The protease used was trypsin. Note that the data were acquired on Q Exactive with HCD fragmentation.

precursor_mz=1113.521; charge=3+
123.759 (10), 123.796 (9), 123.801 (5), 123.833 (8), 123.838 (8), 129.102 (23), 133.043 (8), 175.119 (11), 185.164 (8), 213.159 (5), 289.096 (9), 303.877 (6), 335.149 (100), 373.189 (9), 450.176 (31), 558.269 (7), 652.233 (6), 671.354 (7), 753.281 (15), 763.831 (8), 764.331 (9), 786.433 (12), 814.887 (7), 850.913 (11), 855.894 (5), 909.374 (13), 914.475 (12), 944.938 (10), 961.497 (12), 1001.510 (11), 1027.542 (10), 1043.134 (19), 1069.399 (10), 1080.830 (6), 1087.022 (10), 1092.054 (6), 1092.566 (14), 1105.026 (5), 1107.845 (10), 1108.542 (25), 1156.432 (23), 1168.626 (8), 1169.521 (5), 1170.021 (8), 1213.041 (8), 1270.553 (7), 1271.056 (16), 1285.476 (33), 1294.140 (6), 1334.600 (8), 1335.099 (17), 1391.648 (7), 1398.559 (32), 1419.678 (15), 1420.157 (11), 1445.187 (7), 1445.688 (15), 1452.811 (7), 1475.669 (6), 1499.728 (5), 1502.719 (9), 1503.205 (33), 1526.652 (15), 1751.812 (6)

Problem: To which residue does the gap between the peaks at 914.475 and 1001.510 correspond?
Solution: The step is 87.035; serine (S) has residue mass 87.032 and matches it.

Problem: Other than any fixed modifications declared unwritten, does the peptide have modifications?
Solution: The answer is yes: carbamidomethylation on C3, carbamidomethylation on C11, carbamidomethylation on C21, deamidation on N27 and carbamidomethylation on C28.

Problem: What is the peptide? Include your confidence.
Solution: VLC[Carbamidomethyl]QGLKDSPC[Carbamidomethyl]QLEALKLESC[Carbamidomethyl]GVTSDN[Deamidated]C[Carbamidomethyl]R
Probability correct: 99%

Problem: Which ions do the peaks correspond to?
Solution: 133.043 is imm C(cam) | 175.119 is y1+ | 185.164 is a2+ | 213.159 is b2+ | 289.096 is int. C[Carbamidomethyl]Q | 335.149 is y2+ | 373.189 is b3+ | 450.176 is y3+ | 558.269 is b5+ | 652.233 is y5+ | 671.354 is b6+ | 753.281 is y6+ | 763.831 is y13++ | 764.331 is y13++ M+1 | 814.887 is b14++ | 855.894 is y15++ | 909.374 is y8+ | 914.475 is b8+ | 1001.510 is b9+ | 1027.542 is b18++ | 1069.399 is y9+ | 1092.054 is b19++ | 1107.845 is parent-NH3+++ | 1156.432 is y10+ | 1169.521 is y20++ | 1170.021 is y20++ M+1 | 1213.041 is y21++ | 1270.553 is y22++ | 1271.056 is y22++ M+1 | 1285.476 is y11+ | 1334.600 is y23++ | 1335.099 is y23++ M+1 | 1398.559 is y12+ | 1445.187 is b26++ | 1445.688 is b26++ M+1 | 1499.728 is b13+ | 1526.652 is y13+

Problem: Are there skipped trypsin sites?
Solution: Missed cleavages: 2; C-terminal to K7 and K17.

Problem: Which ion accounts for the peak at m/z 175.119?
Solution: That's y1+ at m/z 175.119, in other words the last residue (R), charge 1+.

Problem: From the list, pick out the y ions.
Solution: y1, y2, y3, y5, y6, y8, y9, y10, y11, y12, y13, y15, y20, y21, y22 and y23.